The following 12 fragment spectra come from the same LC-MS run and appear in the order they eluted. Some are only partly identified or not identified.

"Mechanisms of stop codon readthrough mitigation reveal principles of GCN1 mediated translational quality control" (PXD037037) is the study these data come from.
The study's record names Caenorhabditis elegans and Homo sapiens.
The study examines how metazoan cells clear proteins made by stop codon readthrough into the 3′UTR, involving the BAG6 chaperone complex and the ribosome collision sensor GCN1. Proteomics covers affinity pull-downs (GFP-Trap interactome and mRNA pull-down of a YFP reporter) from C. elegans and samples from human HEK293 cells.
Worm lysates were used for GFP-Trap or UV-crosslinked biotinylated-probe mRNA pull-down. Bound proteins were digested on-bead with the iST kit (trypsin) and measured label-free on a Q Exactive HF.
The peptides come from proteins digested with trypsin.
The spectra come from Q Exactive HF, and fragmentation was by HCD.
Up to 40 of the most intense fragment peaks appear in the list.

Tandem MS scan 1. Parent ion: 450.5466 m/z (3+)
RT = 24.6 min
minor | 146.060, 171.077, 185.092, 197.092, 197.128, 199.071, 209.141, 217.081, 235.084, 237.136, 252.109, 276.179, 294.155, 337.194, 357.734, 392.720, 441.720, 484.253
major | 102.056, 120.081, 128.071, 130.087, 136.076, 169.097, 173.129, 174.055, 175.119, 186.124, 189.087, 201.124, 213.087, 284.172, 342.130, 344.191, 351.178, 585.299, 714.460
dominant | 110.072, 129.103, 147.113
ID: VNHVGHPDEW[Dioxidation]K
Certainty: very low, 30%
Peaks accounted for:
147.113 → y1
351.178 → b3
129.103 → y1-H2O
130.087 → y1-NH3
197.092 → b2-NH3
186.124 → a2
294.155 → int(HVG)
342.130 → int(PDE)
102.056 → immonium E
110.072 → immonium H

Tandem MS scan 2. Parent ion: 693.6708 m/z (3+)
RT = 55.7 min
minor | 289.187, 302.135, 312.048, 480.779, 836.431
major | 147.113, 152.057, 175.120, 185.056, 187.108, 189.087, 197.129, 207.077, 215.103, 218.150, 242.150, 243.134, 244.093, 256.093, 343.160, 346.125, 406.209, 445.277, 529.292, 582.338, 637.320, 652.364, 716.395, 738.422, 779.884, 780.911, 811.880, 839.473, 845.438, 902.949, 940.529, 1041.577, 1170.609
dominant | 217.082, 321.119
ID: DSADEEQTLEAGPVARPHR selected as M+1
Certainty: high, 90%
Modified residues: none; Bonds covered: 7 of 18
Peaks accounted for:
175.120 → y1
480.779 → y9++
652.364 → y12++
716.395 → y13++
780.911 → y14++
845.438 → y15++
902.949 → y16++
836.431 → y15-H2O++
185.056 → b2-H2O
256.093 → b3-H2O

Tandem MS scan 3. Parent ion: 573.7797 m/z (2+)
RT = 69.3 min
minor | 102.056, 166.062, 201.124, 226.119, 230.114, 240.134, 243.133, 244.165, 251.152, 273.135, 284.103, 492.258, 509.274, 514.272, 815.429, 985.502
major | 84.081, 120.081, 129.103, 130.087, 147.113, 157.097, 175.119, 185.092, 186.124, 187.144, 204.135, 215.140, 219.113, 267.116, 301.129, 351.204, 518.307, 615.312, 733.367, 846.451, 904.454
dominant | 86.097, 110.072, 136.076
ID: PSM[Oxidation]SITYFGK
Certainty: very high, 99%
Modified residues: oxidation on M3; Bonds covered: 7 of 9
Peaks accounted for:
147.113 → y1
204.135 → y2
351.204 → y3
514.272 → y4
615.312 → y5
815.429 → y7
185.092 → b2
129.103 → y1-H2O
130.087 → y1-NH3
186.124 → y2-H2O
985.502 → y9-CH4SO
157.097 → a2
187.144 → int(IT-CO)
201.124 → int(SI)
215.140 → int(IT)
84.081 → immonium K-NH3
86.097 → immonium L/I
120.081 → immonium F
136.076 → immonium Y

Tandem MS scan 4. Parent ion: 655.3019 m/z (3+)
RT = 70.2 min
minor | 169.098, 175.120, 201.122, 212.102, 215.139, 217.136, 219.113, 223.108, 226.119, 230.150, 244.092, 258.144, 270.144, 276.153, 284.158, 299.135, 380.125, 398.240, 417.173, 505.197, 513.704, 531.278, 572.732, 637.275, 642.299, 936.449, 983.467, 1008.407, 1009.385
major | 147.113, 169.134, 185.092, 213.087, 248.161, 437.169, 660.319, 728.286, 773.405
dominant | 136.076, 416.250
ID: LMEHGC[Carbamidomethyl]PNSYIEDPATK selected as M+2
Certainty: very high, 99%
Modified residues: carbamidomethylation on C6; Bonds covered: 7 of 16
Peaks accounted for:
147.113 → y1
248.161 → y2
416.250 → y4
531.278 → y5
660.319 → y6
773.405 → y7
728.286 → b6
230.150 → y2-H2O
398.240 → y4-H2O
1008.407 → b9-H2O
1009.385 → b9-NH3
505.197 → b9-NH3++
217.136 → a2
169.098 → int(PA)
185.092 → int(DP-CO)
212.102 → int(PN)
213.087 → int(DP)
270.144 → int(PAT)
299.135 → int(PNS)
136.076 → immonium Y

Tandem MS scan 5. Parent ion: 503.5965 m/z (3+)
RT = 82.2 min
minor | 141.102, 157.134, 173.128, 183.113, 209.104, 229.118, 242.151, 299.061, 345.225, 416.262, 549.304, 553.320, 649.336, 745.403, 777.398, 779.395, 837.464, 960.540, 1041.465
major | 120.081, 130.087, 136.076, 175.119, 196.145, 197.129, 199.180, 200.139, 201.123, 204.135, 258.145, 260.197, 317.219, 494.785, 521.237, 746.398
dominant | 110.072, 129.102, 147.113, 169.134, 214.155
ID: QLLIDEEDHAGLR
Certainty: high, 90%
Modified residues: none; Bonds covered: 6 of 12
Peaks accounted for:
175.119 → y1
345.225 → y3
416.262 → y4
553.320 → y5
1041.465 → y9
521.237 → y9++
242.151 → b2
214.155 → a2
110.072 → immonium H

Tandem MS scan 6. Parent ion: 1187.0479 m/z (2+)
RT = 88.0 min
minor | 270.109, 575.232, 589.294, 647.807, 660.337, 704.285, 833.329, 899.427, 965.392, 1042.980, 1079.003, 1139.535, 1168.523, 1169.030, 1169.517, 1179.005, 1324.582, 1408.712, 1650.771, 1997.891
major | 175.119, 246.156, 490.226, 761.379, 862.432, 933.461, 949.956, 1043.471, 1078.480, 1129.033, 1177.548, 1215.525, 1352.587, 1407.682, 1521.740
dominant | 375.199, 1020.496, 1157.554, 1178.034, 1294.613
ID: DTAGETFENIHHSATTAVDEAR selected as M+1
Certainty: very high, 99%
Modified residues: none; Bonds covered: 19 of 21
Peaks accounted for:
175.119 → y1
246.156 → y2
375.199 → y3
490.226 → y4
589.294 → y5
660.337 → y6
761.379 → y7
862.432 → y8
933.461 → y9
1020.496 → y10
1157.554 → y11
1294.613 → y12
647.807 → y12++
1407.682 → y13
1521.740 → y14
1650.771 → y15
899.427 → y16++
949.956 → y17++
1042.980 → y19++
1129.033 → y21++
575.232 → b6
965.392 → b9
1078.480 → b10
1215.525 → b11
1352.587 → b12
1997.891 → b19
1139.535 → y11-H2O
270.109 → b3-H2O
704.285 → b7-H2O
833.329 → b8-H2O
1177.548 → prec-H2O++
1178.034 → prec-NH3++

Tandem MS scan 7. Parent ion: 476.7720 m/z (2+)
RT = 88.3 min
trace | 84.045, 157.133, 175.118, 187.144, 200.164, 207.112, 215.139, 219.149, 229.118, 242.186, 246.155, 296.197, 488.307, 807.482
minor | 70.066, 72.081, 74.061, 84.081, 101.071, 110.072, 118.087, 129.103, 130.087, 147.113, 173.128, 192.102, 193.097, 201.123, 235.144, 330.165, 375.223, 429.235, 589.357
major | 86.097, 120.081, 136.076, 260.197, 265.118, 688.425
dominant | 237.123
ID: TYVTLDIK
Certainty: very high, 99%
Modified residues: none; Bonds covered: 6 of 7
Peaks accounted for:
147.113 → y1
260.197 → y2
375.223 → y3
488.307 → y4
589.357 → y5
688.425 → y6
265.118 → b2
129.103 → y1-H2O
130.087 → y1-NH3
242.186 → y2-H2O
74.061 → a1
237.123 → a2
173.128 → int(VT-CO)
187.144 → int(TL-CO)
201.123 → int(VT)
215.139 → int(TL)
229.118 → int(LD)
330.165 → int(TLD)
429.235 → int(VTLD)
72.081 → immonium V
84.081 → immonium K-NH3
86.097 → immonium L/I
136.076 → immonium Y

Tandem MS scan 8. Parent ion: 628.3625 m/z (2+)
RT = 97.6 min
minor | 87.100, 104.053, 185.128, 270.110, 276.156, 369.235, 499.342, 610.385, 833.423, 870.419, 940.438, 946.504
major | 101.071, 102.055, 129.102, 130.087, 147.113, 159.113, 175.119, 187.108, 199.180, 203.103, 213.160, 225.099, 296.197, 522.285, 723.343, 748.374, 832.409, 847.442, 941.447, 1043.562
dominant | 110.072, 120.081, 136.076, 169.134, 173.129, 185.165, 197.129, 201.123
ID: VIPVVIEETEK
Certainty: very high, 99%
Modified residues: none; Bonds covered: 6 of 10
Peaks accounted for:
147.113 → y1
276.156 → y2
748.374 → y6
847.442 → y7
946.504 → y8
1043.562 → y9
522.285 → y9++
213.160 → b2
129.102 → y1-H2O
130.087 → y1-NH3
185.165 → a2
296.197 → int(PVV)
102.055 → immonium E

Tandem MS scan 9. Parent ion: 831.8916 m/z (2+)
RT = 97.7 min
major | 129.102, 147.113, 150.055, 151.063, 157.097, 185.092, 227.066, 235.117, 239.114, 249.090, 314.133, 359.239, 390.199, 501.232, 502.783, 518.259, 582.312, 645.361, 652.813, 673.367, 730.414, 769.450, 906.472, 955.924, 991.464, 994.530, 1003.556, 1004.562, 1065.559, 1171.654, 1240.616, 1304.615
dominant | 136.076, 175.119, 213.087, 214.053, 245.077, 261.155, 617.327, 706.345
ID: EDLPDTEDGM[Oxidation]AILAR selected as M+1
Certainty: moderate, 65%
Peaks accounted for:
175.119 → y1
359.239 → y3
1304.615 → y12
652.813 → y12++
245.077 → b2
673.367 → y6-NH3
1240.616 → y12-CH4SO
227.066 → b2-H2O

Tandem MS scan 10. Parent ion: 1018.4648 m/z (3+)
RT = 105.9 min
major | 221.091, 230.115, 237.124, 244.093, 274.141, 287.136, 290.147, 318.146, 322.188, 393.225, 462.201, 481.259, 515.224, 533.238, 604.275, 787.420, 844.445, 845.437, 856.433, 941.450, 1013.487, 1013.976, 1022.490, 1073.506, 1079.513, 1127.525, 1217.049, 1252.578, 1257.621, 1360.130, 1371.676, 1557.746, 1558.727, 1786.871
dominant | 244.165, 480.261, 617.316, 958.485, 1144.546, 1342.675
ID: ATYGSAAC[Carbamidomethyl]IDGAQTQGENIADNGGIHSAFR selected as M+1
Certainty: low, 50%
Other possibilities: ATYGSAAC[Carbamidomethyl]IDGAQ[Deamidated]TQGENIADNGGIHSAFR - very low, 25%; ATYGSAAC[Carbamidomethyl]IDGAQTQ[Deamidated]GENIADNGGIHSAFR - very low, 10%
Peaks accounted for, assuming the first:
322.188 → y2
393.225 → y3
480.261 → y4
617.316 → y5
787.420 → y7
844.445 → y8
958.485 → y9
1073.506 → y10
1144.546 → y11
1257.621 → y12
1371.676 → y13
1557.746 → y15
1786.871 → y17
1079.513 → y21++
941.450 → y9-NH3
1127.525 → y11-NH3
1013.487 → y20-NH3++
318.146 → b3-H2O
462.201 → b5-H2O
533.238 → b6-H2O
604.275 → b7-H2O
221.091 → int(YG)
230.115 → int(QT)
244.093 → int(EN)
287.136 → int(TQG)

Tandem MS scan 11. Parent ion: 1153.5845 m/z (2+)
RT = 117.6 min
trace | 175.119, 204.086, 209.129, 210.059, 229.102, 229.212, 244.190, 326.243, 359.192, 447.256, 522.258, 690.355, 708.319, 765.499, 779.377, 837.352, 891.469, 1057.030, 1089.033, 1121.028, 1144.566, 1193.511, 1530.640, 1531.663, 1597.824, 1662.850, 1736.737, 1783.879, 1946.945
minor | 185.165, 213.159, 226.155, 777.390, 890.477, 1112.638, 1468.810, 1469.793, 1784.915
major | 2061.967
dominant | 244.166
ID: LVLATTLREDGLADEGEYDPK selected as M+1
Certainty: high, 90%
Modified residues: none; Bonds covered: 8 of 20
Peaks accounted for:
244.166 → y2
359.192 → y3
522.258 → y4
708.319 → y6
837.352 → y7
1193.511 → y11
213.159 → b2
326.243 → b3
1112.638 → b10
1468.810 → b14
1597.824 → b15
1783.879 → b17
1946.945 → b18
2061.967 → b19
226.155 → y2-H2O
185.165 → a2
1144.566 → prec-NH3++

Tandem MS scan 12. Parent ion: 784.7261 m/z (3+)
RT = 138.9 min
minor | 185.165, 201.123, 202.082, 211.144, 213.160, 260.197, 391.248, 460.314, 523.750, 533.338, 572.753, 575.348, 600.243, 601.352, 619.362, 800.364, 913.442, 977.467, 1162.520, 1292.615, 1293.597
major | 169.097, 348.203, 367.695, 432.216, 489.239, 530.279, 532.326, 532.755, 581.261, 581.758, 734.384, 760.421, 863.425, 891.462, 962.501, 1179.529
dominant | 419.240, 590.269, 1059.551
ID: unidentified